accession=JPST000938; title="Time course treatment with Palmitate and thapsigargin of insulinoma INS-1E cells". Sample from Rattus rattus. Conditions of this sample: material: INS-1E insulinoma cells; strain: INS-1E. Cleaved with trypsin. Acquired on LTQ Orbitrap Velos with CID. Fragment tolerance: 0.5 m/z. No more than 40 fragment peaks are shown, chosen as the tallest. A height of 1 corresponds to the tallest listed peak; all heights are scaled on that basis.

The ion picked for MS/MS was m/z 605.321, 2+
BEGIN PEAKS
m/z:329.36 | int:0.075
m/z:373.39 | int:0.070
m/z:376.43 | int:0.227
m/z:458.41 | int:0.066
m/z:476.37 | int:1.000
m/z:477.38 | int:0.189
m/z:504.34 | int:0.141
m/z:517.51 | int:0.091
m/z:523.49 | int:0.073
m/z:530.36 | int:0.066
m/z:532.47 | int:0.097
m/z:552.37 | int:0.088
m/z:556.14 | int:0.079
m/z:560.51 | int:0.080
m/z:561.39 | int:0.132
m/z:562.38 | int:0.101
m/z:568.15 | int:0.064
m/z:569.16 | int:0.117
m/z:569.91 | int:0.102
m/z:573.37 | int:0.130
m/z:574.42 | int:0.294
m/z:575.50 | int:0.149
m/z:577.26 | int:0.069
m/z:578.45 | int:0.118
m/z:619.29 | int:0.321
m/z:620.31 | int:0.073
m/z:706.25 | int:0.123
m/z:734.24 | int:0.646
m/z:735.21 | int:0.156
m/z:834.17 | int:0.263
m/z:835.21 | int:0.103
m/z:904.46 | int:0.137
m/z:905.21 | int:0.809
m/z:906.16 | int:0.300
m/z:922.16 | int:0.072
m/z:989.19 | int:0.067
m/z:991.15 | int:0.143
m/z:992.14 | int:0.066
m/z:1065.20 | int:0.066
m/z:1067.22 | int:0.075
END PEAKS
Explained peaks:
476.37 y4
706.25 y6
834.17 y7
376.43 b1
504.34 b2
619.29 b3
734.24 b4
922.16 b6
458.41 y4-H2O
904.46 b6-H2O
477.38 y4 iso1
620.31 b3 iso1
735.21 b4 iso1
835.21 y7 iso1
Candidates, best first:
1. [+304.2054]-AQDDSTLR 0.98
Explained intensity: 50%
Backbone bonds with an ion: 5 of 7
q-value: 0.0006
Protein: Protein phosphatase 1, regulatory subunit 13 like (Ppp1r13l, F1LW07)
Residues whose order the peaks leave open: S5-T6, L7-R8